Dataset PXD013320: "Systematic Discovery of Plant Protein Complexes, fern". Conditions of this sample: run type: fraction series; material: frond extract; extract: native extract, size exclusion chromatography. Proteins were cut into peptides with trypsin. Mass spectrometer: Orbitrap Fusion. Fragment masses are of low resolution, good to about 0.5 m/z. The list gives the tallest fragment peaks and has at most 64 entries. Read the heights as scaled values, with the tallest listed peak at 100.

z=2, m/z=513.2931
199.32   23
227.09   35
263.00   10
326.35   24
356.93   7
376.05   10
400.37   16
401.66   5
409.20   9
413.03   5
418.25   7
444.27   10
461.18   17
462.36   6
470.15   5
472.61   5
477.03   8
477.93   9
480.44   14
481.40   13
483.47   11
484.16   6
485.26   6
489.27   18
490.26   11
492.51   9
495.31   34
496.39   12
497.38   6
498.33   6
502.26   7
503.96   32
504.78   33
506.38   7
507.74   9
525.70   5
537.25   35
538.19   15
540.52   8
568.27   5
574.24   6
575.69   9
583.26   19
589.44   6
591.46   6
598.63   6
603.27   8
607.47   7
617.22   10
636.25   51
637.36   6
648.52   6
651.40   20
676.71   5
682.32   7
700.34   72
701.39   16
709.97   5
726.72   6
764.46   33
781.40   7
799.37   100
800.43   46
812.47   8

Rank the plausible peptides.
1. ILVYGASFR 99%

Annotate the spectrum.
409.20,y3
537.25,y5
700.34,y6
799.37,y7
400.37,y7++
227.09,b2
326.35,b3
489.27,b4
617.22,b6
682.32,y6-H2O
781.40,y7-H2O
503.96,p-H2O++
538.19,y5 iso1
701.39,y6 iso1
800.43,y7 iso1

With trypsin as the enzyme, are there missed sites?
Missed cleavages: none.